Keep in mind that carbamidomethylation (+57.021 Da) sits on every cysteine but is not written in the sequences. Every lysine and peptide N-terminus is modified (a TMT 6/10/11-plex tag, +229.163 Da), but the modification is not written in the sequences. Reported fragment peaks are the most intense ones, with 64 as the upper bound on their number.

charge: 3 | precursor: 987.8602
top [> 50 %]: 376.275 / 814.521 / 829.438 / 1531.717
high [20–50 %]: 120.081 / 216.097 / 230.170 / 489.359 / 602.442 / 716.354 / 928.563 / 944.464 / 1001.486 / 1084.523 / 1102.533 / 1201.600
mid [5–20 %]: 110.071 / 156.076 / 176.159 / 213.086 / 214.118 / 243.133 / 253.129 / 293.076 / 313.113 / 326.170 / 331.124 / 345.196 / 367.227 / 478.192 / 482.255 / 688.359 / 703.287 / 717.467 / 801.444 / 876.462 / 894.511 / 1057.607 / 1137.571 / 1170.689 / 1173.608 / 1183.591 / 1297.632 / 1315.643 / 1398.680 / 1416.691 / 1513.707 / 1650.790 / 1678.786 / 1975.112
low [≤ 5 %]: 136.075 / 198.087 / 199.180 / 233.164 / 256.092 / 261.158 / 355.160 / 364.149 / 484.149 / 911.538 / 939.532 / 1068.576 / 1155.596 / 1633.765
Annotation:
imm(H)	110.071
imm(F)	120.081
int NT-H2O	198.087
int PD	213.086
int VN	214.118
int NT	216.097
tag ion	230.170
int FL-CO	233.164
int LE	243.133
int FL	261.158
int NTD-H2O	313.113
int PDL	326.170
int NTD	331.124
int TDF	364.149
b1	367.227
y1	376.275
int NTDF	478.192
b2	482.255
y2	489.359
y3	602.442
a4	688.359
b4	716.354
y4	717.467
a5	801.444
y5	814.521
b5	829.438
y6-NH3	911.538
y6	928.563
b6	944.464
b7	1001.486
y7	1057.607
b8-H2O	1084.523
b8	1102.533
y8	1170.689
a9	1173.608
b9-H2O	1183.591
b9	1201.600
b10-H2O	1297.632
b10	1315.643
b11-H2O	1398.680
b11	1416.691
b12-H2O	1513.707
b12	1531.717
a13	1650.790
b13	1678.786
Peptide call: HDSFLN(+0.98)GTVNTDFILENPDLLK
Estimated probability: 99%
Also possible: -
PTMs: deamidation on N6; Monoisotopic mass: 2960.5537 Da; Explained intensity: 90%; Bonds covered: 20 of 21; Taxon: Nematostella vectensis; Measured neutral mass: 2960.559 Da

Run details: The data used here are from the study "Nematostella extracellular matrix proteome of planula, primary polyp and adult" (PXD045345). The sample comes from Nematostella vectensis. The sample: material: decellularized mesoglea (extracellular matrix). Protein digestion was performed with trypsin. The mass spectrometer was Q Exactive.